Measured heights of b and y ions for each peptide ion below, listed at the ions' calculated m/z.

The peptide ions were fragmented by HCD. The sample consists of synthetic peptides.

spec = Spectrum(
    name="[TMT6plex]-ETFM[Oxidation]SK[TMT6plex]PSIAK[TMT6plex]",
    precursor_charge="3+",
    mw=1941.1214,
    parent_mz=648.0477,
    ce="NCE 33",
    mz_array=[359.213,372.744,376.276,447.313,460.260,551.373,560.397,594.889,599.831,607.329,668.407,691.873,741.941,744.482,748.415,754.364,783.934,792.465,841.396],
    intensity_array=[29.0,6.0,19.0,27.0,11.0,34.0,12.0,25.0,100.0,10.0,7.0,8.0,7.0,80.0,8.0,2.0,8.0,14.0,3.0],
    label=["b1+","y5++","y1+","y2+","b2+","y6++","y3+","y7++","b6++","b3+","y8++","b8++","y9++","y5+","b9++","b4+","b10++","y10++","b5+"]
)

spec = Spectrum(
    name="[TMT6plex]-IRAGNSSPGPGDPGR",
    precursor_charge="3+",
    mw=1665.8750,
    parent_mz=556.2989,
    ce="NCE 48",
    mz_array=[175.119,232.140,250.181,299.651,329.193,343.254,371.232,414.748,458.264,499.355,501.242,535.301,598.294,655.316,669.852,741.457,752.369,828.489,915.521,1069.595],
    intensity_array=[32.0,2.0,2.0,2.0,100.0,4.0,2.0,3.0,4.0,1.0,1.0,4.0,1.0,3.0,2.0,1.0,2.0,1.0,2.0,1.0],
    label=["y1+","y2+","b2++","y6++","y3+","b1+","b5++","b6++","b7++","b2+","y5+","b9++","y6+","y7+","b12++","b5+","y8+","b6+","b7+","b9+"]
)

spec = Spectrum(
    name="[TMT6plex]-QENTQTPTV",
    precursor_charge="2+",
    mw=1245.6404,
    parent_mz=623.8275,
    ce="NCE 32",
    mz_array=[219.134,316.187,358.229,417.234,487.271,601.314,702.362,830.421,931.468],
    intensity_array=[22.0,100.0,6.0,14.0,9.0,17.0,21.0,57.0,81.0],
    label=["y2+","y3+","b1+","y4+","b2+","b3+","b4+","b5+","b6+"]
)

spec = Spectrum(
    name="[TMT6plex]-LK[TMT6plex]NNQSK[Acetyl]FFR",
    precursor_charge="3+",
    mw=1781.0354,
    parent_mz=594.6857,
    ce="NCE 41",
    mz_array=[175.119,322.187,343.254,350.760,407.781,464.803,469.256,528.832,572.348,639.361,657.401,720.401,726.393,804.469,854.452,1082.538,1143.689],
    intensity_array=[100.0,18.0,26.0,16.0,16.0,25.0,20.0,44.0,49.0,13.0,22.0,10.0,28.0,20.0,16.0,15.0,10.0],
    label=["y1+","y2+","b1+","b2++","b3++","b4++","y3+","b5++","b6++","y4+","b7++","y9++","y5+","b9++","y6+","y8+","b6+"]
)

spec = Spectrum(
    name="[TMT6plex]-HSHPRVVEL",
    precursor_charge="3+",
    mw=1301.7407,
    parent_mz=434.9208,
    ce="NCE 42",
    mz_array=[132.102,184.118,227.634,296.164,367.229,422.741,454.261,459.281,472.275,521.809,586.330,591.320,615.382,688.373,712.435],
    intensity_array=[44.0,16.0,2.0,8.0,90.0,100.0,72.0,4.0,17.0,6.0,3.0,35.0,6.0,4.0,48.0],
    label=["y1+","b1++","b2++","b3++","b1+","b5++","b2+","y4+","b6++","b7++","b8++","b3+","y5+","b4+","y6+"]
)

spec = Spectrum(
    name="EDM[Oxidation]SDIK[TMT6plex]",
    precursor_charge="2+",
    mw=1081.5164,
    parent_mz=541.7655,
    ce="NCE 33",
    mz_array=[245.077,376.276,392.112,419.731,489.360,594.171,604.387,691.419,838.454],
    intensity_array=[4.0,100.0,5.0,5.0,50.0,2.0,25.0,40.0,2.0],
    label=["b2+","y1+","b3+","y5++","y2+","b5+","y3+","y4+","y5+"]
)

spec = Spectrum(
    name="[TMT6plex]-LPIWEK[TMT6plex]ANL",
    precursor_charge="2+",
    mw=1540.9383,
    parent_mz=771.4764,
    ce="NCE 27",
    mz_array=[343.254,440.307,495.285,553.391,600.353,613.389,648.908,674.440,705.929,739.470,803.482,868.513,989.562,1102.646,1199.699],
    intensity_array=[100.0,2.0,1.0,7.0,18.0,8.0,10.0,8.0,17.0,4.0,6.0,5.0,7.0,1.0,67.0],
    label=["b1+","b2+","y6++","b3+","y8++","b6++","b7++","y4+","b8++","b4+","y5+","b5+","y6+","y7+","y8+"]
)

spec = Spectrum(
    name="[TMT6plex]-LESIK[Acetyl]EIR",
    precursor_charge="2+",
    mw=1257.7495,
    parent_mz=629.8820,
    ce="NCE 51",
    mz_array=[175.119,288.203,343.254,417.246,472.297,486.284,559.329,587.351,672.413,700.435,787.467,842.518,916.510],
    intensity_array=[100.0,61.0,38.0,4.0,69.0,1.0,73.0,4.0,14.0,2.0,5.0,4.0,3.0],
    label=["y1+","y2+","b1+","y3+","b2+","b6++","b3+","y4+","b4+","y5+","y6+","b5+","y7+"]
)

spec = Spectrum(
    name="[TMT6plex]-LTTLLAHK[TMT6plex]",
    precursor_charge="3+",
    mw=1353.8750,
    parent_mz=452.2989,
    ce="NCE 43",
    mz_array=[257.171,292.690,343.254,376.276,444.302,513.335,545.350,584.372,658.434,697.456,771.518,842.555],
    intensity_array=[53.0,5.0,26.0,100.0,39.0,39.0,94.0,25.0,49.0,4.0,11.0,2.0],
    label=["y2++","y3++","b1+","y1+","b2+","y2+","b3+","y3+","b4+","y4+","b5+","b6+"]
)

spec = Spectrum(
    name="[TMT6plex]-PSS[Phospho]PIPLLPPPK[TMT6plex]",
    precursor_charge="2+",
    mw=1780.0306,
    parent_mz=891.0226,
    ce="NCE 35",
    mz_array=[376.276,414.255,473.328,570.381,581.253,667.434,780.518,791.390,990.655,1001.527,1114.611,1200.792],
    intensity_array=[23.0,3.0,24.0,31.0,2.0,100.0,5.0,13.0,12.0,4.0,8.0,3.0],
    label=["y1+","b2+","y2+","y3+","b3+","y4+","y5+","b5+","y7+","b7+","b8+","y9+"]
)

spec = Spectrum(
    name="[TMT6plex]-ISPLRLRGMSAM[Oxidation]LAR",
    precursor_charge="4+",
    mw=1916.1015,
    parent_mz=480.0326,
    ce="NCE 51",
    mz_array=[175.119,246.156,343.254,355.908,359.240,374.915,398.766,418.595,430.286,447.606,455.308,471.285,527.339,577.313,627.389,640.423,670.905,706.424],
    intensity_array=[100.0,34.0,54.0,6.0,28.0,3.0,12.0,2.0,92.0,7.0,2.0,5.0,2.0,2.0,2.0,9.0,4.0,4.0],
    label=["y1+","y2+","b1+","b7+++","y3+","b8+++","b5++","b9+++","b2+","b10+++","b6++","b11+++","b3+","y5+","b9++","b4+","b10++","b11++"]
)

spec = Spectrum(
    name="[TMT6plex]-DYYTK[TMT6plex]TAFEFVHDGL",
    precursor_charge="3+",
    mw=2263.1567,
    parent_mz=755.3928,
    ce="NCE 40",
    mz_array=[132.102,189.123,345.197,441.209,508.260,540.278,565.318,615.842,651.361,671.324,724.895,772.371,789.416,862.950,912.485],
    intensity_array=[2.0,2.0,18.0,19.0,10.0,1.0,13.0,23.0,47.0,8.0,40.0,4.0,100.0,25.0,5.0],
    label=["y1+","y2+","b1+","y4+","b2+","y5+","b5++","b6++","b7++","b3+","b8++","b4+","b9++","b10++","b11++"]
)

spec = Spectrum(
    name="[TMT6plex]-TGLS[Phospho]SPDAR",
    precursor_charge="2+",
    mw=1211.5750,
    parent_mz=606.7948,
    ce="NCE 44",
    mz_array=[175.119,246.156,331.218,388.239,458.236,501.323,545.268],
    intensity_array=[21.0,100.0,7.0,11.0,2.0,6.0,3.0],
    label=["y1+","y2+","b1+","b2+","y4+","b3+","y5+"]
)

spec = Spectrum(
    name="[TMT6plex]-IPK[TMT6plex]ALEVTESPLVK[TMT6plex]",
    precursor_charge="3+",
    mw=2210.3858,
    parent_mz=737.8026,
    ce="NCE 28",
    mz_array=[343.254,376.276,386.760,399.286,434.805,475.344,491.347,501.805,555.868,588.428,605.402,655.926,685.481,720.447,763.963,772.513,812.490,869.032,901.556,918.566,935.077,1002.603,1101.672,1209.797,1230.714],
    intensity_array=[66.0,32.0,8.0,4.0,8.0,16.0,19.0,1.0,48.0,7.0,46.0,35.0,69.0,79.0,100.0,35.0,2.0,12.0,11.0,7.0,56.0,12.0,7.0,2.0,2.0],
    label=["b1+","y1+","y5++","b3++","b4++","y2+","b5++","y7++","b6++","y3+","b7++","b8++","y4+","b9++","b10++","y5+","b11++","b12++","y6+","b13++","y13++","y7+","y8+","b7+","y9+"]
)